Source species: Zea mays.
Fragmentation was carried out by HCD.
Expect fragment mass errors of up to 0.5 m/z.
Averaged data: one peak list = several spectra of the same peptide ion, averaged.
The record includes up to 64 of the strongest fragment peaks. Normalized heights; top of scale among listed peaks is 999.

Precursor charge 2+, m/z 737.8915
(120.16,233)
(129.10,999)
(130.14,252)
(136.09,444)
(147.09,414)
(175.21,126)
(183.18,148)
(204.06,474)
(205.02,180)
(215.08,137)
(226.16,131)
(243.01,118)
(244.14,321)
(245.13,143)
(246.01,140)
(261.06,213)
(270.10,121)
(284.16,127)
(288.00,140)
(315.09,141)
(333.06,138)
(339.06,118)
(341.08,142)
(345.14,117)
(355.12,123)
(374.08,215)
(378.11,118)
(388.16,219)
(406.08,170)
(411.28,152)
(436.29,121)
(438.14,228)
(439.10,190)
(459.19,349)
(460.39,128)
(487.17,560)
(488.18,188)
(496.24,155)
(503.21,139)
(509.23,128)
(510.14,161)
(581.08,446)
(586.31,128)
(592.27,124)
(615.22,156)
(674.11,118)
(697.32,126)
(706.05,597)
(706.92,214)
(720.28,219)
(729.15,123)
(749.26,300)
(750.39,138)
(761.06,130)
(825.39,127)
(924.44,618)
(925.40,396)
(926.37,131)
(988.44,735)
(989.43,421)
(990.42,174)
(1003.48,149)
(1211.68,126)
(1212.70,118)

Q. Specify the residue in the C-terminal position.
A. Lysine, i.e. K.

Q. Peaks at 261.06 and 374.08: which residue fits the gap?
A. They sit 113.02 apart, and that matches leucine or isoleucine (L/I) (residue mass 113.08).

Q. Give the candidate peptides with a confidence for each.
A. KAGMVPLQM[+15.9949]ELGGK
ID confidence: 0.99

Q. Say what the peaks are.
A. [(129.10, "y1-H2O"), (147.09, "y1"), (204.06, "y2"), (243.01, "y3-H2O"), (261.06, "y3"), (374.08, "y4"), (388.16, "b4"), (459.19, "a5"), (487.17, "b5"), (488.18, "b5 iso1"), (503.21, "y5"), (697.32, "b7"), (825.39, "b8"), (988.44, "y9"), (989.43, "y9 iso1")]

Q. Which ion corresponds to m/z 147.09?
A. m/z 147.09 corresponds to y1, i.e. the last residue (K), charge 1+.

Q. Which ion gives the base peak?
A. m/z 129.10 represents y1-H2O, namely the last residue (K), charge 1+ after loss of water.

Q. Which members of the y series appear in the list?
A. y1, y2, y3, y4, y5 and y9.